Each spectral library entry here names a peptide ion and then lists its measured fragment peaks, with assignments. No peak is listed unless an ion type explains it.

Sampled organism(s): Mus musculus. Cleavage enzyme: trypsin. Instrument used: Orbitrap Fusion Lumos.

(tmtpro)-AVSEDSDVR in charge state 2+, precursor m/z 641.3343
112.086 2 immonium R-NH3
175.118 22 y1+
257.160 5 y2-NH3+
274.187 100 y2+
305.213 6 whole tag
348.255 2 a1+
376.251 10 b1+
475.318 10 b2+
476.245 20 y4+
562.352 3 b3+
691.394 3 b4+
806.421 11 b5+
906.412 6 y8+
990.469 4 b7-H2O+
1008.478 45 b7+
Certainty: 99%

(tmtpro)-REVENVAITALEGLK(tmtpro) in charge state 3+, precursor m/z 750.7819
173.092 6 internal-TA
215.139 4 internal-IT
243.132 4 internal-LE
286.176 5 internal-AIT
305.213 5 whole tag
409.737 4 b4++
451.319 58 y1+
461.311 4 b1+
564.402 21 y2+
621.425 76 y3+
732.455 13 y4-H2O+
745.111 4 parent-NH3+++
815.458 7 b12++
863.551 25 y5+
932.506 18 b5+
934.585 12 y6+
1003.582 27 a6+
1031.578 34 b6+
1035.632 16 y7+
1074.620 10 a7+
1102.616 100 b7+
1187.701 9 a8+
1215.699 51 b8+
1288.752 4 a9+
1298.737 43 b9-H2O+
1316.746 49 b9+
1369.774 29 b10-H2O+
1387.783 33 b10+
1500.870 11 b11+
Certainty: 99%

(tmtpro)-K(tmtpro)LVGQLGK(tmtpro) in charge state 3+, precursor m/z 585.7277
305.214 73 whole tag
369.262 48 b1++
451.320 64 y1+
475.338 55 b3++
503.847 18 b4++
508.342 100 y2+
621.426 65 y3+
624.419 24 b6++
806.505 83 y5+
822.607 28 a2+
850.599 28 b2+
905.574 34 y6+
1018.659 33 y7+
1134.748 66 b5+
Certainty: 99%

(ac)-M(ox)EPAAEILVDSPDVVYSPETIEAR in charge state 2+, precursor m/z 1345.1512
141.102 3 internal-PA-CO
169.097 9 internal-PA
175.119 11 y1+
190.053 22 b1+
240.134 23 internal-PAA
246.156 23 y2+
255.096 4 b2-CH4SO+
272.123 6 internal-AAE
298.139 11 internal-EPA
314.169 5 internal-AEI
319.095 25 b2+
328.150 5 internal-PET
369.176 100 internal-EPAA
375.198 15 y3+
416.148 20 b3+
482.260 33 internal-PAAEI
487.185 48 b4+
488.281 4 y4+
558.222 43 b5+
589.330 14 y5+
595.344 10 internal-PAAEIL
687.265 51 b6+
798.401 6 y7-NH3+
800.348 21 b7+
815.425 46 y7+
902.456 34 y8+
913.428 6 b8+
1065.518 43 y9+
1164.586 32 y10+
1263.657 32 y11+
1475.734 57 y13+
1562.768 50 y14+
1677.790 41 y15+
1776.865 21 y16+
1889.952 13 y17+
Certainty: 99%